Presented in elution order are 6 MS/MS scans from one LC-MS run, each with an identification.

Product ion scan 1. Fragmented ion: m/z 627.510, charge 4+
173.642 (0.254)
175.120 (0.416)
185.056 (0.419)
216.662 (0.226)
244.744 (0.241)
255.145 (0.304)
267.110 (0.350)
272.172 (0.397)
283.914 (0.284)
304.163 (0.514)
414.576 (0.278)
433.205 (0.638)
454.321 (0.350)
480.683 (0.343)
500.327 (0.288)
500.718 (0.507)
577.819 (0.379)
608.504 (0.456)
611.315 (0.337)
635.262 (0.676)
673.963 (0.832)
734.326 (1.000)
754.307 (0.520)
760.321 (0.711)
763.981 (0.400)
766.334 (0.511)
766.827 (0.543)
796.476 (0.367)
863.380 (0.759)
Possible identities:
1. DNEEHHVDHQEHHEVSDEER 0.90
Measured neutral mass: 2506.011 Da
Assigned peaks:
mz,ion
175.120,y1
267.110,int(EH)
304.163,y2
433.205,y3
500.718,y8++
635.262,y5
673.963,y16+++
734.326,y6
754.307,b12++
766.334,y12++
863.380,y7

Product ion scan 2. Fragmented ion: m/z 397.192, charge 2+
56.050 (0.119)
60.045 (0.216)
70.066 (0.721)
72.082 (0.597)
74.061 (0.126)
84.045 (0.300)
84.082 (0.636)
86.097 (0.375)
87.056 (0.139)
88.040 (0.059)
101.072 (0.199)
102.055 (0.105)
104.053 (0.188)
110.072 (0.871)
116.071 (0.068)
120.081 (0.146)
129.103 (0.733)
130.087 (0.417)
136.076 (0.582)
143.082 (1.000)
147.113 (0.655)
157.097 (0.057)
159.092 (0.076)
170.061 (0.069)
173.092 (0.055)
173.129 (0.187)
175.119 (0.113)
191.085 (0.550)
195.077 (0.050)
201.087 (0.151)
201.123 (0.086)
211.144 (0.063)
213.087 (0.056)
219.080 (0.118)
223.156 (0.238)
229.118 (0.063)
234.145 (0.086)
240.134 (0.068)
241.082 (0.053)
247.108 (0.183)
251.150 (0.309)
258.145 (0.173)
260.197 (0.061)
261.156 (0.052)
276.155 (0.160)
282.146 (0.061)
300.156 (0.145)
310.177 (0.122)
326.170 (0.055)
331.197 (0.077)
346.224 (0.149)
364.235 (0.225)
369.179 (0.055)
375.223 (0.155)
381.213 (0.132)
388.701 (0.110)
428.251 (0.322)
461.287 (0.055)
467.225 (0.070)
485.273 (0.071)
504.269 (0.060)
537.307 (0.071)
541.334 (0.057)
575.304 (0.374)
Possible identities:
1. SMAEVEK 0.99
Measured neutral mass: 792.369 Da
Assigned peaks:
mz,ion
60.045,a1
72.082,V immonium
84.045,E-H2O immonium
84.082,K-NH3 immonium
102.055,E immonium
104.053,M immonium
129.103,y1-H2O
130.087,y1-NH3
147.113,y1
191.085,a2
219.080,b2
258.145,y2-H2O
276.155,y2
282.146,int(AEV-H2O)
300.156,int(AEV)
375.223,y3
504.269,y4
575.304,y5
Looks chimeric with: HLIPPSK [z=2] - y2 234.145, b2 251.150, y3 331.197, b3 364.235, y4 428.251, b4 461.287, y5 541.334

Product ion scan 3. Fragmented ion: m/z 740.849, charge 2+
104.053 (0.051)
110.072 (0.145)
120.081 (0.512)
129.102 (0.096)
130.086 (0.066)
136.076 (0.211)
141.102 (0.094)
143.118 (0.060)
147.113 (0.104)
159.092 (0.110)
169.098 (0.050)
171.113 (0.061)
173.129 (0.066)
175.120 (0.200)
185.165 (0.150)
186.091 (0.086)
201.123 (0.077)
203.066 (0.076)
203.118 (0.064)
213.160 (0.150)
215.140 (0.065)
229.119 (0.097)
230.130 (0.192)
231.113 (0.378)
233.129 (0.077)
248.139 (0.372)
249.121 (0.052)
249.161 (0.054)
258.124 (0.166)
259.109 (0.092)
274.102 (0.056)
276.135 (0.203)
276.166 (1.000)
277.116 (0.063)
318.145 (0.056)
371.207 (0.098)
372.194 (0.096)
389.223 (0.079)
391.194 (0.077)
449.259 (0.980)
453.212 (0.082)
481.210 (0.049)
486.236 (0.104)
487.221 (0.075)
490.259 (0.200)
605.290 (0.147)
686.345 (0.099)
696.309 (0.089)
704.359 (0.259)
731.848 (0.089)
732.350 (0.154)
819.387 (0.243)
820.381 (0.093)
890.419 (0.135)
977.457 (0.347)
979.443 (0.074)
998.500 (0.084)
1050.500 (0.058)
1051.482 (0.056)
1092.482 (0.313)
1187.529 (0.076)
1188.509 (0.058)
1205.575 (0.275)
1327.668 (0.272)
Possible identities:
1. QFLDSADVDVDTR 0.99
Measured neutral mass: 1479.683 Da
Assigned peaks:
mz,ion
120.081,F immonium
175.120,y1
201.123,int(LD-CO)
203.066,int(DS)
229.119,int(LD)
248.139,a2
258.124,b2-H2O
259.109,b2-NH3
274.102,int(DSA)
276.135,b2
276.166,y2
371.207,b3-H2O
372.194,b3-NH3
389.223,b3
391.194,y3
486.236,b4-H2O
487.221,b4-NH3
490.259,y4
605.290,y5
686.345,y6-H2O
704.359,y6
731.848,precursor-H2O++
732.350,precursor-H2O++ 13C
819.387,y7
890.419,y8
977.457,y9
1092.482,y10
1187.529,b11-H2O
1188.509,b11-NH3
1205.575,y11

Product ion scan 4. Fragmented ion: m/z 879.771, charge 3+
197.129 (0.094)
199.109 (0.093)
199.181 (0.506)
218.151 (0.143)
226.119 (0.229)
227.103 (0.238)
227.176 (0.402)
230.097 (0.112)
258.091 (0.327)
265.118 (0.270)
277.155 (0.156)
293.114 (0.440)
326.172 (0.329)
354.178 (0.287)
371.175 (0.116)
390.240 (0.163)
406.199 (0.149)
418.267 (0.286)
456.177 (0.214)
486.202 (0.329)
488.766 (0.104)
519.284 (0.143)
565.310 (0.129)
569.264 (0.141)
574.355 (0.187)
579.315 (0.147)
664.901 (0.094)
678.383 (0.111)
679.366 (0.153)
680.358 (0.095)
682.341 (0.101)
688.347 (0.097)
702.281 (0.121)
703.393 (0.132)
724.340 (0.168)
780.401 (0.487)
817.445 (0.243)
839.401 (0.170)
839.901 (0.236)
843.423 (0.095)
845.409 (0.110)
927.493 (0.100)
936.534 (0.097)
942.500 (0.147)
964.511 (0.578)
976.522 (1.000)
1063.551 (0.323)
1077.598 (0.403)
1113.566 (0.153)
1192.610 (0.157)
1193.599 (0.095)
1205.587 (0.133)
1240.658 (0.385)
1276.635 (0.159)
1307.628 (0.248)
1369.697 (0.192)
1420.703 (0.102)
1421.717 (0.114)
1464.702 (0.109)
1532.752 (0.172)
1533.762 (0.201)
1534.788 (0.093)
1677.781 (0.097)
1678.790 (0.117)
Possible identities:
1. YTPEVLGTVPC(cam)LDESPVTNYLNR 0.90
Measured neutral mass: 2636.291 Da
Assigned peaks:
mz,ion
265.118,b2
326.172,int(PEV)
371.175,int(PC(cam)L)
486.202,int(PC(cam)LD)
488.766,y8++
565.310,y4
702.281,int(PC(cam)LDES)
780.401,y6
839.401,y14++
839.901,y14++ 13C
843.423,b8-H2O
942.500,b9-H2O
976.522,y8
1063.551,y9
1192.610,y10
1307.628,y11
1420.703,y12
1421.717,y12 13C
1677.781,y14
1678.790,y14 13C
Looks chimeric with: LIYEYLFNEGVTVAK [z=2] - y2 218.151, b2 227.176, b3 390.240, y4 418.267, b4 519.284, y6 574.355, b5 682.341, y8 817.445, y9 964.511, y10 1077.598, y11 1240.658, y12 1369.697

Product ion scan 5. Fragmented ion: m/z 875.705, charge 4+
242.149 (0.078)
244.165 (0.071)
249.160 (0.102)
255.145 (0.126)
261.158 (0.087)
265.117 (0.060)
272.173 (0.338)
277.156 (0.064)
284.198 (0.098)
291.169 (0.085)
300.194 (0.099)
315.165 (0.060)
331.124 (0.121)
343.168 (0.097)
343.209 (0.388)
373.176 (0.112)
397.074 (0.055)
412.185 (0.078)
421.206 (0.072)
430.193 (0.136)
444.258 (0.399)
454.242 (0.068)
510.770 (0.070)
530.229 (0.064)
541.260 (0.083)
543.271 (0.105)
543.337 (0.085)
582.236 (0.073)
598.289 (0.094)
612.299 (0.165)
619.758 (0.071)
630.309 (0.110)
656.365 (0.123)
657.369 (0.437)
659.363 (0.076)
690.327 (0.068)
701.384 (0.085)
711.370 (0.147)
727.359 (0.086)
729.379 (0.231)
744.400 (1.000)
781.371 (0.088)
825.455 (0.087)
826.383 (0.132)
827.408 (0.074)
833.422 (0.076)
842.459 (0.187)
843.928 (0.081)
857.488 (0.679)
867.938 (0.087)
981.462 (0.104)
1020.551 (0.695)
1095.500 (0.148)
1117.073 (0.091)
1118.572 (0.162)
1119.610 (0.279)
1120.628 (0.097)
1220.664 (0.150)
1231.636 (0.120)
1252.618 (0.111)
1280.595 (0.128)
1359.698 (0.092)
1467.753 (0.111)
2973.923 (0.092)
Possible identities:
1. SVLSGDAVILQGQPHNGPPPEWTVYLSNVTAPR 0.90
Measured neutral mass: 3498.791 Da
Assigned peaks:
mz,ion
242.149,int(LQ)
249.160,int(YL-CO)
255.145,y2-NH3
272.173,y2
277.156,int(YL)
284.198,int(AVI)
300.194,b3
315.165,int(LSN)
331.124,int(SGDA)
343.209,y3
421.206,int(PPPE)
444.258,y4
541.260,b6-H2O
612.299,b7-H2O
630.309,b7
657.369,y6
701.384,a8
711.370,b8-H2O
729.379,b8
744.400,y7
842.459,b9
857.488,y8
1020.551,y9
1119.610,y10
1220.664,y11
1231.636,b24-H2O++

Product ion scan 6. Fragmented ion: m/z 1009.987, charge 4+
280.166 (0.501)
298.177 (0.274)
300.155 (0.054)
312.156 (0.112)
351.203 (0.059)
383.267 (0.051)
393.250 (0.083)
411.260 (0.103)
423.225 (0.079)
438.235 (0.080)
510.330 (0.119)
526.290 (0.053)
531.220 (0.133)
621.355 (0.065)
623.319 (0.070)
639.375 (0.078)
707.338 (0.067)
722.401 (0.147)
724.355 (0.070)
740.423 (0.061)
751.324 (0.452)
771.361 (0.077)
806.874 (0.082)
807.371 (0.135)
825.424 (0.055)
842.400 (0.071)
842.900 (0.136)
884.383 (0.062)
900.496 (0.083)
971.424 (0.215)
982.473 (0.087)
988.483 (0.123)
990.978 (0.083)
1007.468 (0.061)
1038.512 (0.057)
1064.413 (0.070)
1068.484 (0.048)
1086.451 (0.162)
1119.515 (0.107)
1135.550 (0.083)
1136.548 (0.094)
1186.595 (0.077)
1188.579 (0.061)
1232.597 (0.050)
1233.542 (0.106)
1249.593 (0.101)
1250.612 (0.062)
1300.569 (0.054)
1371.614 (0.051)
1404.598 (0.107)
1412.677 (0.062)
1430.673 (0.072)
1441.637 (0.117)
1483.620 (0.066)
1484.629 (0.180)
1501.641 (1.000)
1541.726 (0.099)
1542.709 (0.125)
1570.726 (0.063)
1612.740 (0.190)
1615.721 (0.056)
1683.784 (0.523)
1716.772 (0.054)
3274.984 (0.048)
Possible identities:
1. LEGAFIGHYFNYEAAPVTIVETLPGNFDSC(cam)TNAYQK 0.99
Measured neutral mass: 4035.919 Da
Assigned peaks:
mz,ion
280.166,int(PVT-H2O)
298.177,int(PVT)
300.155,b3
312.156,y5++
411.260,int(PVTI)
438.235,y3
510.330,int(PVTIV)
531.220,int(PGNFD)
623.319,y5
639.375,int(PVTIVE)
707.338,y6-NH3
724.355,y6
751.324,y13++
771.361,b13++
806.874,b14++
807.371,b14++ 13C
825.424,b8
842.400,b15++
842.900,b15++ 13C
884.383,y7
971.424,y8
982.473,b18-NH3++
988.483,b9
990.978,b18++
1038.512,b19-H2O++
1086.451,y9
1135.550,b10
1136.548,b10 13C
1232.597,b11-NH3
1233.542,y10
1249.593,b11
1404.598,y12
1412.677,b12
1483.620,y13-H2O
1484.629,y13-NH3
1501.641,y13
1541.726,b13
1612.740,b14
1683.784,b15

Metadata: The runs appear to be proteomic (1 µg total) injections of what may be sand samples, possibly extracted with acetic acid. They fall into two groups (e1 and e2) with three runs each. Proteolysis was carried out with trypsin. Dissociation method: HCD.